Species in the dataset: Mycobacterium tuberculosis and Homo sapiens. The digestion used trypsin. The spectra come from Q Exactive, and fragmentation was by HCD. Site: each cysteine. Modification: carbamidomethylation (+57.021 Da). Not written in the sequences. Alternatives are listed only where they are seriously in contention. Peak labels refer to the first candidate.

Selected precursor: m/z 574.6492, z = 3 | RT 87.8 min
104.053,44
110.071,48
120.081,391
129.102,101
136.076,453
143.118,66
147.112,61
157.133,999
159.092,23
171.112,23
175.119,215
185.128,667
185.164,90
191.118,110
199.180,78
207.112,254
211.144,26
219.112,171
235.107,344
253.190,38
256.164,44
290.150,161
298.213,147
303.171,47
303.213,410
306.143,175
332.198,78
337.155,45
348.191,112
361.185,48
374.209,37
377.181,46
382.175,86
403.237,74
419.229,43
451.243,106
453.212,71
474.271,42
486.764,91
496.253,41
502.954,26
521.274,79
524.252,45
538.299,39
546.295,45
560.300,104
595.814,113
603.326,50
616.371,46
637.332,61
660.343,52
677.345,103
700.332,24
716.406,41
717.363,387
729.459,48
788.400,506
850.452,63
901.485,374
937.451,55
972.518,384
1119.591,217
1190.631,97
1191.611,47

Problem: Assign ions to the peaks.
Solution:
y1 175.119
y2 303.213
y4 546.295
y5 660.343
y6 717.363
y7 788.400
y8 901.485
y8²⁺ 451.243
y9 972.518
y9²⁺ 486.764
y10 1119.591
y10²⁺ 560.300
y11 1190.631
y11²⁺ 595.814
y12²⁺ 677.345
b2 185.128
b3 298.213
y6-NH3 700.332
a2 157.133
int(AF-CO) 191.118
int(AY-CO) 207.112
int(AF) 219.112
int(AY) 235.107
int(ALA) 256.164
int(AFA) 290.150
int(AYA) 306.143
int(FAL) 332.198
int(LAY) 348.191
int(YAF) 382.175
int(AFAL) 403.237
int(LAYA) 419.229
int(AYAF) 453.212
imm(F) 120.081
imm(Y) 136.076

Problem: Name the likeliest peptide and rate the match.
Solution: {"ALLAYAFALAGNQDKR": "99%"}

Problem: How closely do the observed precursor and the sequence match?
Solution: Calculated m/z 574.6493 implies an error of -0.2 ppm.

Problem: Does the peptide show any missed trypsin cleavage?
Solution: 1; cleavage was missed after K15.